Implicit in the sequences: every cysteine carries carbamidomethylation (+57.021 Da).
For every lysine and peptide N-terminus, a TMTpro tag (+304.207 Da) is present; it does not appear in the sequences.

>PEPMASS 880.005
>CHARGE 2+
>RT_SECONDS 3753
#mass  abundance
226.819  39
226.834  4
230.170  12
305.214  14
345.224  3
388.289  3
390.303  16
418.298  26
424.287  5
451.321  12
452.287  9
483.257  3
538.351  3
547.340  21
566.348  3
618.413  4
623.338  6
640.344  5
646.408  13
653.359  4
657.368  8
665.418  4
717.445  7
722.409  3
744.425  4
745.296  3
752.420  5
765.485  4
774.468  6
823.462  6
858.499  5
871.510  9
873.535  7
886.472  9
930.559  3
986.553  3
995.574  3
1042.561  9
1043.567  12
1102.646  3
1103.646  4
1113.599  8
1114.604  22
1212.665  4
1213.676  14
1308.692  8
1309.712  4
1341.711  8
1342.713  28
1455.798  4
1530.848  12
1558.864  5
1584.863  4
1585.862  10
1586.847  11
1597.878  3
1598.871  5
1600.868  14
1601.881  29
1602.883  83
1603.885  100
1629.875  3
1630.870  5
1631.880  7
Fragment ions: 345.224 y3 +GIR, 657.368 y6 +PNT, 886.472 y9 +GTA, 1042.561 y11 +GV, 1113.599 y12 +A, 1212.665 y13 +V, 1341.711 y14 +E, 418.298 b1 +I, 547.340 b2 +E, 646.408 b3 +V, 717.445 b4 +A, 774.468 b5 +G, 873.535 b6 +V, 930.559 b7 +G, 1102.646 b9 +TA, 640.344 y6-NH3, 390.303 a1, 618.413 a3, 483.257 internal-PNTGI, 305.214 whole tag, 1103.646 b9 13C
Likeliest peptide: IEVAGVGTAPNTGIR
ID confidence: 0.99
Elemental formula: C70[13C]7H132N20[15N]2O24
Explained intensity: 25%
Bonds covered: 9 of 14
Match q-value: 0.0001
Organism: Bdellovibrio bacteriovorus

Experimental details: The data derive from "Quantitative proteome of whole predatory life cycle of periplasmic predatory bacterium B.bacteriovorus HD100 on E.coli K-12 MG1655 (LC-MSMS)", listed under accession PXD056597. Sampled organism(s): Bdellovibrio bacteriovorus HD100. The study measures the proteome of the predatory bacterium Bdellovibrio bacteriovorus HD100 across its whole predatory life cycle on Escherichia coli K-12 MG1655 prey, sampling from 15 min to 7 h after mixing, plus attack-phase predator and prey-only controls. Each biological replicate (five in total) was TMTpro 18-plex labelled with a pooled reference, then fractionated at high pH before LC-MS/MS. Experimental condition: strain: HD100 and K-12 MG1655; material: cell pellet; genotype: wild type; medium: Ca/HEPES buffer. Protease used: trypsin. The mass spectrometer used for acquisition was Orbitrap Fusion Lumos.